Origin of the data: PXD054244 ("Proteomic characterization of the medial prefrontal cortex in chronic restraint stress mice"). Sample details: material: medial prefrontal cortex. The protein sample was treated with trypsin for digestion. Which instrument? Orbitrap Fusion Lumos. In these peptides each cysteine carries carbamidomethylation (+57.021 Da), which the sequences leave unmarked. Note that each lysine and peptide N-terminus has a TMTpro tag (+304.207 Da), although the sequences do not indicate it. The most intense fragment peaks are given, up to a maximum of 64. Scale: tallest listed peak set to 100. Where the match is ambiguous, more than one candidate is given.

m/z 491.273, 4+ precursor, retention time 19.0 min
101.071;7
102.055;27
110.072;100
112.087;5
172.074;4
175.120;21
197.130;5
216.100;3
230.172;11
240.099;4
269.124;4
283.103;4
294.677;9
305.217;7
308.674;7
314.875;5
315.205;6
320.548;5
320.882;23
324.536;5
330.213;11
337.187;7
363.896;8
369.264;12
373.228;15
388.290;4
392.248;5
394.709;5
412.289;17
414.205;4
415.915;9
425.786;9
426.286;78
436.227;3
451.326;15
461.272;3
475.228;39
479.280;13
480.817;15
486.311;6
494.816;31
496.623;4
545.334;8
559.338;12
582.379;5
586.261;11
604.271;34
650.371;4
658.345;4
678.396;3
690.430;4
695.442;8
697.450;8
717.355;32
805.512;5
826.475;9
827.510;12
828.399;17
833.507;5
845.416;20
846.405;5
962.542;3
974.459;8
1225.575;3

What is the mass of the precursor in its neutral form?
1961.063 Da, where the mass equals 4 times (m/z − 1.00728).

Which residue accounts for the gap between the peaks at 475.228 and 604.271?
The residue mass of glutamate (E) is 129.043, which matches the gap of 129.043.

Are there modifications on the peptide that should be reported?
None to report.

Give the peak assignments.
mz,ion
101.07,Imm-Q
102.06,Imm-E
110.07,Imm-H
112.09,Imm-R-NH3
172.07,internal GN
175.12,y1
305.22,tag ion
330.21,b3+++
369.26,b1++
373.23,b4+++
414.21,y7-H2O++
415.92,b5+++
426.29,b2++
475.23,y4
494.82,b3++
496.62,b7+++
559.34,b4++
586.26,y5-H2O
604.27,y5
717.36,y6
845.42,y7
974.46,y8

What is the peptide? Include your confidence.
#1 KNHEQLEGNER, 99%

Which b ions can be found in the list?
b1, b2, b3, b4, b5 and b7.

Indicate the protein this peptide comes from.
Glutamate receptor 3 (Gria3, Q9Z2W9), residues 434 to 444.